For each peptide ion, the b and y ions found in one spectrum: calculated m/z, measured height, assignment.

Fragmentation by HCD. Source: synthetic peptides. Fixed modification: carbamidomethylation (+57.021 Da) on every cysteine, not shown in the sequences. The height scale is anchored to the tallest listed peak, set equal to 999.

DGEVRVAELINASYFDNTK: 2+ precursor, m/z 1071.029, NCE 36
147.113 ... 430 [y1]
248.160 ... 789 [y2]
302.098 ... 260 [b3]
362.203 ... 969 [y3]
477.230 ... 669 [y4]
485.254 ... 280 [b9^2]
541.796 ... 140 [b10^2]
557.268 ... 280 [b5]
598.817 ... 80 [b11^2]
624.299 ... 709 [y5]
634.336 ... 360 [b12^2]
656.336 ... 60 [b6]
727.373 ... 320 [b7]
787.362 ... 330 [y6]
856.416 ... 899 [b8]
874.394 ... 260 [y7]
920.484 ... 140 [y16^2]
945.431 ... 140 [y8]
969.500 ... 999 [b9]
1013.516 ... 330 [y18^2]
1059.474 ... 220 [y9]
1082.584 ... 979 [b10]
1196.627 ... 529 [b11]
1267.664 ... 380 [b12]
1354.696 ... 460 [b13]
1517.759 ... 280 [b14]
1664.828 ... 170 [b15]
1779.855 ... 330 [b16]

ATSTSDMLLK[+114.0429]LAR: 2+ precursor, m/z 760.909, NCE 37
173.092 ... 310 [b2]
175.119 ... 500 [y1]
246.156 ... 280 [y2]
359.240 ... 370 [y3]
601.378 ... 669 [y4]
714.462 ... 999 [y5]
827.546 ... 809 [y6]
958.587 ... 769 [y7]
1073.614 ... 709 [y8]
1160.646 ... 989 [y9]
1261.693 ... 340 [y10]
1348.725 ... 400 [y11]

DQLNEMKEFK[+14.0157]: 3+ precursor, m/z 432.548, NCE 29
161.128 ... 170 [y1]
244.093 ... 529 [b2]
283.171 ... 140 [y4^2]
308.197 ... 829 [y2]
348.691 ... 240 [y5^2]
357.177 ... 120 [b3]
413.212 ... 130 [y6^2]
437.239 ... 380 [y3]
470.234 ... 999 [y7^2]
526.776 ... 759 [y8^2]
565.334 ... 290 [y4]
696.375 ... 410 [y5]
825.417 ... 310 [y6]
939.460 ... 180 [y7]

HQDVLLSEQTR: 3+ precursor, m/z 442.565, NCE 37
175.119 ... 320 [y1]
240.614 ... 10 [b4^2]
266.125 ... 320 [b2]
276.167 ... 120 [y2]
297.156 ... 20 [b5^2]
381.152 ... 579 [b3]
404.225 ... 320 [y3]
480.220 ... 789 [b4]
533.268 ... 250 [y4]
576.288 ... 40 [b10^2]
593.304 ... 380 [b5]
620.300 ... 999 [y5]
706.388 ... 40 [b6]
733.384 ... 290 [y6]
846.468 ... 10 [y7]

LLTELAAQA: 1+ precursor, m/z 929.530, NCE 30
218.114 ... 190 [y2]
227.175 ... 310 [b2]
289.151 ... 150 [y3]
328.223 ... 180 [b3]
457.266 ... 999 [b4]
473.272 ... 70 [y5]
570.350 ... 370 [b5]
641.387 ... 500 [b6]
712.424 ... 280 [b7]
840.483 ... 100 [b8]